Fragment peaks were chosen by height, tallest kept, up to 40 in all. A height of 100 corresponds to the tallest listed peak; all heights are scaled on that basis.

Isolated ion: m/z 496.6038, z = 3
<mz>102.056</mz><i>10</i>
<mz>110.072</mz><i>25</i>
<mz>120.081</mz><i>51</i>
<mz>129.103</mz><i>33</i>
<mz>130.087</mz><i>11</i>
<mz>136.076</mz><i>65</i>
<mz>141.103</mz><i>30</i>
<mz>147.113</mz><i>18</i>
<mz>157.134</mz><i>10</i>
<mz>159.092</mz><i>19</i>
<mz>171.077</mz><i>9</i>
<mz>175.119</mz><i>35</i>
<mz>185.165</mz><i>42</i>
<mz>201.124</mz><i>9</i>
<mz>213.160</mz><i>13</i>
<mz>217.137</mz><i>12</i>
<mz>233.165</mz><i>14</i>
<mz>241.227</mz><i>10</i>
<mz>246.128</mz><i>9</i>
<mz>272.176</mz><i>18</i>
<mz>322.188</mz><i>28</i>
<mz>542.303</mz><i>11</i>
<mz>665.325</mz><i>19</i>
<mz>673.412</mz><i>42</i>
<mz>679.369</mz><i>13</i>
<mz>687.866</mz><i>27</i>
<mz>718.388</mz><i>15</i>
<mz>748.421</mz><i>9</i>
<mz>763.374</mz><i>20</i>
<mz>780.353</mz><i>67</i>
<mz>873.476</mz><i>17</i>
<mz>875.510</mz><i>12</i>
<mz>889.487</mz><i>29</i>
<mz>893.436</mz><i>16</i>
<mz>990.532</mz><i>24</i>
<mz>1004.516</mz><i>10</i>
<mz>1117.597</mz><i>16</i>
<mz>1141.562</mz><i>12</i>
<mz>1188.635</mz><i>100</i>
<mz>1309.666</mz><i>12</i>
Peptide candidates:
  IWAIDTDGTALRR, 99%
Monoisotopic mass: 1486.7892 Da
Mass error: +0.2 ppm
Cleavages seen: 7 of 12
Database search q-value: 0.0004
Order not fixed by the main ion series: T6-D7, G8-R12
Labelled peaks: 175.119 = y(1) +R, 673.412 = y(6), 889.487 = y(8) +TD, 1004.516 = y(9) +D, 1117.597 = y(10) +I, 1188.635 = y(11) +A, 687.866 = y(12)++ +W, 272.176 = a(2), 159.092 = W immonium

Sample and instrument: Origin (species): Trypanosoma brucei. Experimental condition: material: cells; time: bloodstream form. enzyme=trypsin. Data acquired on Q Exactive. These are deconvoluted peaks, so an ion of higher charge, the precursor included, can appear at its 1+ m/z.